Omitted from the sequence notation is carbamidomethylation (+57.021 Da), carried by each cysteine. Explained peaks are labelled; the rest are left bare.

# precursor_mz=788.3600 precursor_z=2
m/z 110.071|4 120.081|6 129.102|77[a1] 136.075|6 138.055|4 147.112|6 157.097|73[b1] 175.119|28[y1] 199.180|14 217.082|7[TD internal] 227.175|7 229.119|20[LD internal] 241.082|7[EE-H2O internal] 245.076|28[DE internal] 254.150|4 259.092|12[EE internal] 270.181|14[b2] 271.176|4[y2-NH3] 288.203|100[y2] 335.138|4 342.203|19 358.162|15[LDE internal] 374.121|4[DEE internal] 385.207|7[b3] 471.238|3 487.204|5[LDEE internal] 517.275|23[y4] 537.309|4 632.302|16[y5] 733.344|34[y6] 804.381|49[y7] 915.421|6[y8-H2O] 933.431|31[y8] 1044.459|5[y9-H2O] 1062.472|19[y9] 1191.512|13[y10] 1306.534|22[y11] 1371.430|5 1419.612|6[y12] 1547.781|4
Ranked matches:
1) [Carbamyl]-LLDEEEATDNDLR, firm, 99%
Chemical formula: C63H102N18O29
Calculated monoisotopic mass: 1574.7060 Da
Precursor mass error: -0.4 ppm
Intensity explained: 87%
Backbone bonds with an ion: 11 of 12
From protein: Programmed cell death 6-interacting protein (PDCD6IP, Q8WUM4)
Species: Homo sapiens
Stretches of unproven order: N10-D11

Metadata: Taxonomy: Homo sapiens. Sample details: material: lung tissue; clinical group: adjacent non-tumor lung; method: label-free LC-MS/MS, Q Exactive, basic reversed-phase fractionation; fraction: bRPLC fraction 06. The protease here was trypsin. The fragments were produced by HCD.